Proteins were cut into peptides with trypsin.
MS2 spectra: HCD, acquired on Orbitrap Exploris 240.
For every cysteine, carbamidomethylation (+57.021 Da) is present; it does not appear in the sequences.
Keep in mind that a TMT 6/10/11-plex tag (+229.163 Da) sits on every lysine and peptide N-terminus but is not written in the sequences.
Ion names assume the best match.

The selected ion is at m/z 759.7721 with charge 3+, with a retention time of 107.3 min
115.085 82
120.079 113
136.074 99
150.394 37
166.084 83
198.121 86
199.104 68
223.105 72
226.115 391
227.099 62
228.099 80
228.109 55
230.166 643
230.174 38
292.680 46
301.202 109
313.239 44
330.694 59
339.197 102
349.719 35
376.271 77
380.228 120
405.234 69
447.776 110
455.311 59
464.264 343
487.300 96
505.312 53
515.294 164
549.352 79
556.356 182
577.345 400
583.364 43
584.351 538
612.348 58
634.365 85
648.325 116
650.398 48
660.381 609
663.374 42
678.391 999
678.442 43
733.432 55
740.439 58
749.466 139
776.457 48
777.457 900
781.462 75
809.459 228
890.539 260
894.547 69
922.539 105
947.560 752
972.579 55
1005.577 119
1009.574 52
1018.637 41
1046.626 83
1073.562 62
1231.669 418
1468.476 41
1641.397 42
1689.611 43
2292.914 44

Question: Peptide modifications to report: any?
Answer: No.

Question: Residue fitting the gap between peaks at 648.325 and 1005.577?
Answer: Observed difference: 357.252. Matching residue: lysine (K) with a TMT 6/10/11-plex tag. Residue mass: 357.258.

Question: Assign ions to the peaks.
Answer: {"120.079": "Imm-F", "136.074": "Imm-Y", "166.084": "y1+", "198.121": "internal PQ-CO", "199.104": "internal PE-CO", "223.105": "y2+", "226.115": "internal PQ", "227.099": "internal PE", "230.166": "tag ion", "301.202": "b1+", "339.197": "internal PQI", "455.311": "internal KP", "464.264": "b2+", "487.300": "internal EK", "549.352": "a3+", "577.345": "b3+", "583.364": "internal KPQ", "584.351": "internal PEK", "648.325": "y6+", "650.398": "a4+", "660.381": "b4-H2O+", "678.391": "b4+", "749.466": "a5+", "777.457": "b5+", "809.459": "internal PEKPQ", "890.539": "b6+", "922.539": "internal PEKPQI", "947.560": "b7+", "1005.577": "y7+", "1018.637": "a8+", "1046.626": "b8+", "1231.669": "y9+"}

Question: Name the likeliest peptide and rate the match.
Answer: AYLTVLGVPEKPQISGF - very strong, 99%

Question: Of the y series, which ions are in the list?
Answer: y1, y2, y6, y7 and y9.

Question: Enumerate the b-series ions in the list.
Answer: b1, b2, b3, b4, b5, b6, b7 and b8.

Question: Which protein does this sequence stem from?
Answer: Cell adhesion molecule 2 (Cadm2, Q8BLQ9), residues 116 to 132.

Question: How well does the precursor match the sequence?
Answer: We calculate m/z 759.7801, so the error is -10.6 ppm.